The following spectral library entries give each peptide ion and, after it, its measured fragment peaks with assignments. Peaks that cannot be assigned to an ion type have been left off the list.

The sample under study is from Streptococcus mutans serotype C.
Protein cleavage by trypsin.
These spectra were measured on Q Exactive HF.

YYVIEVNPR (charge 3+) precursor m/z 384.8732
84.045	17	E-18 immonium
86.097	100	L/I immonium
87.056	12	N immonium
102.055	29	E immonium
136.075	73	Y immonium
175.120	43	y1
255.144	10	y2-17
272.173	72	y2
299.139	36	a2
327.134	52	b2
369.188	14	y3-17
426.204	16	b3
485.282	12	y4
Estimated confidence: very strong, 99%

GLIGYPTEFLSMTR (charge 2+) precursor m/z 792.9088
120.081	10	F immonium
136.075	16	Y immonium
143.118	10	a2
171.112	11	b2
175.119	3	y1
181.097	2	internal PT-18
193.097	3	internal GY-28
199.108	2	internal PT
221.092	2	internal GY
261.160	9	internal FL
284.196	2	b3
313.222	3	a4
341.218	8	b4
475.218	2	internal PTEF
494.238	6	y4
541.269	2	y9^2+
607.321	5	y5
754.388	13	y6
883.425	8	y7
984.482	8	y8
1081.532	100	y9
1244.597	8	y10
1301.622	27	y11
1414.697	2	y12
Estimated confidence: very strong, 98%

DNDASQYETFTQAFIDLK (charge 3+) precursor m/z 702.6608
147.112	36	y1
216.097	23	internal SQ
230.077	82	b2
260.196	78	y2
345.102	37	b3
375.225	30	y3
376.187	25	internal FID
416.142	21	b4
488.306	20	y4
635.374	62	y5
706.407	35	y6
834.477	29	y7
935.509	100	y8
Estimated confidence: very strong, 99%